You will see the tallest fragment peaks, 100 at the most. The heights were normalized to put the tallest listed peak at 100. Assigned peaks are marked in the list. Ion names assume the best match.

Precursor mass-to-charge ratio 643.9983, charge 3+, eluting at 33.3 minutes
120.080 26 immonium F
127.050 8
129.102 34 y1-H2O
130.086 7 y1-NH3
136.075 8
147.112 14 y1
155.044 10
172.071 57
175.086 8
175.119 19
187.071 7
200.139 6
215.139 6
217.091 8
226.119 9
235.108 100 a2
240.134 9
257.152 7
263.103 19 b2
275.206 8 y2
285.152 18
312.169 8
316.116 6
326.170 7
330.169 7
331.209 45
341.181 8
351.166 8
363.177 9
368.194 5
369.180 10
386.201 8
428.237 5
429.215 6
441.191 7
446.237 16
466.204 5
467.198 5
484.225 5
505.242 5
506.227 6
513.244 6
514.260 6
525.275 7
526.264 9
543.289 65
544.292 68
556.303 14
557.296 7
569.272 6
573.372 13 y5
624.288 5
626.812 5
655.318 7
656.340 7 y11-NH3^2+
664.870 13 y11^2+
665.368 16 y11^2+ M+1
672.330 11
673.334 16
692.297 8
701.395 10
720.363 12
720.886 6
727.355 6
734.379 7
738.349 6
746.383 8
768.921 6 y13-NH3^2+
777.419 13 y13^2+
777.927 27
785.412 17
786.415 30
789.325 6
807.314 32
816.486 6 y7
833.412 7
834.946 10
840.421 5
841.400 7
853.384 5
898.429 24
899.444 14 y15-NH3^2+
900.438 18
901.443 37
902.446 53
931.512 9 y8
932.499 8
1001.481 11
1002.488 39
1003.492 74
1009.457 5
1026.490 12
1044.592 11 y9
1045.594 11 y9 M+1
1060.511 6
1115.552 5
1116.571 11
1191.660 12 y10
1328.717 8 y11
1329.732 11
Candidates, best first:
1. DFNPQHFLDDKGQLKK: very high, 99%
Formula: C87H132N24O26; Theoretical neutral mass: 1928.9745 Da; Matched intensity: 24%; Order not shown by the fragments: D1-F2, P4-Q5, D10-K11, G12-L14

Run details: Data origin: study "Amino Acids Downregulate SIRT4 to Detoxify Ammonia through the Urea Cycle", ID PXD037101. Source organism: Mus musculus. Sample conditions: material: liver; extract: carbamyl-lysine peptide immunoenrichment. The sample was digested using trypsin. Setup: Orbitrap Fusion Lumos, HCD.